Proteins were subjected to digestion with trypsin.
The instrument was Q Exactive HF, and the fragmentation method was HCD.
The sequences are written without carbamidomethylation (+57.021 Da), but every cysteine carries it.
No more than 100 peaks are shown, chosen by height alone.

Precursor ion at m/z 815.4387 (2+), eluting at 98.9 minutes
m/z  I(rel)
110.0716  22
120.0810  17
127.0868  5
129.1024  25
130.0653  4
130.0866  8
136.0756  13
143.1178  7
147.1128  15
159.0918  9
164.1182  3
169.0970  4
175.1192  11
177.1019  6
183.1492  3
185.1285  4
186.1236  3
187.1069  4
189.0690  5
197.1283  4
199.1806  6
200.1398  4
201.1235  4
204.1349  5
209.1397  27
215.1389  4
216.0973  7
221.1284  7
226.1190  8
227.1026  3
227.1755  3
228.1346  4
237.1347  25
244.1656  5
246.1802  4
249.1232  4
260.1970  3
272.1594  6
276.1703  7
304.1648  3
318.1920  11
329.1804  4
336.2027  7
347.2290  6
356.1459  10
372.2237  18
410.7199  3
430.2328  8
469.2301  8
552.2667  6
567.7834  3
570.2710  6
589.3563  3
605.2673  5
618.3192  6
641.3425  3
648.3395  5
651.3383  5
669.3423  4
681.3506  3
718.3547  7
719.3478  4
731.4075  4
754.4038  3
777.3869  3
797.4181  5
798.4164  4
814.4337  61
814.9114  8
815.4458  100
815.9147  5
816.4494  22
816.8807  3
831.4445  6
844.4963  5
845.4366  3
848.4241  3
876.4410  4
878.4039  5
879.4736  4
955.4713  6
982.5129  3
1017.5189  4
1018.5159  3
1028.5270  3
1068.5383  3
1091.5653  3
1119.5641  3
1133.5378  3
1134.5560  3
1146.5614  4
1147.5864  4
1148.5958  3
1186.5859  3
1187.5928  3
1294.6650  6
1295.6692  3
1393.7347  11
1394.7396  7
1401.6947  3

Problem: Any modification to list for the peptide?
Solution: None.

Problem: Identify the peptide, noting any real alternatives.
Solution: HVVFGTIVEGMDVVK 0.99

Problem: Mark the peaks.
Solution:
imm(H): 110.07
imm(F): 120.08
y1-H2O: 129.10
y1-NH3: 130.09
y1: 147.11
a2: 209.14
b2: 237.13
y2: 246.18
internal GTI: 272.16
internal VFG: 304.16
b3-H2O: 318.19
b3: 336.20
b6: 641.34
y6: 648.34
y7: 777.39
y8: 876.44
y11: 1147.59
y11 M+1: 1148.60
y12: 1294.67
y12 M+1: 1295.67
y13: 1393.73
y13 M+1: 1394.74

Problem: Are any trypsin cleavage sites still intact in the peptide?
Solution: None present.

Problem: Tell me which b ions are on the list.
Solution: b2, b3 and b6.

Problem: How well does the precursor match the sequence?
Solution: The calculated m/z equals 815.4371; accordingly, the error equals +2.0 ppm.

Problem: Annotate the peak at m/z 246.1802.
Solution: The identity of the m/z 246.1802 peak is y2: the last 2 residues (VK), charge 1+.